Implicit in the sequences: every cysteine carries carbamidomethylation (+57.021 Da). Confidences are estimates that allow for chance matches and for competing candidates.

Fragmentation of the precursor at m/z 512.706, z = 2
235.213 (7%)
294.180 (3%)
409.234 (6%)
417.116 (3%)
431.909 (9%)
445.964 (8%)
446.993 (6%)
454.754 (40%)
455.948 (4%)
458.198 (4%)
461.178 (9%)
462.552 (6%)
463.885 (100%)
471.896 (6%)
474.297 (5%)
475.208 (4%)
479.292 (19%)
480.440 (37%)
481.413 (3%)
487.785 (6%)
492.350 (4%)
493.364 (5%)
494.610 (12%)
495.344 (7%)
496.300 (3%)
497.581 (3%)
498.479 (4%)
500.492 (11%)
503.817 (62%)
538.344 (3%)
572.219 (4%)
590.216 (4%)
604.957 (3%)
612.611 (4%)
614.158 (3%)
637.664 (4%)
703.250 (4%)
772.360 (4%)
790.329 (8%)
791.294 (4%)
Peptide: M(+15.99)SSIES(+79.97)FK
Reliability: 90%
Other contenders: none
Elemental formula: C40H66N9O18PS | Bonds covered: 4 of 7 | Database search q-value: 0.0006 | Measured neutral mass: 1023.397 Da | Residues the ladder does not order: M1-S2, S3-I4, F7-K8
Matched peaks: 294.180 is y2, 461.178 is y3, 590.216 is y4, 790.329 is y6, 572.219 is y4-H2O

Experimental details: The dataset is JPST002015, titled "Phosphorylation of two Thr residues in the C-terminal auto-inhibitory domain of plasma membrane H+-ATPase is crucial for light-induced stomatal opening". Sample origin: Arabidopsis thaliana. Sample conditions: material: guard cell protoplasts; extract: phosphopeptides (HAMMOC enrichment). enzyme=trypsin. The mass spectrometer was LTQ Orbitrap.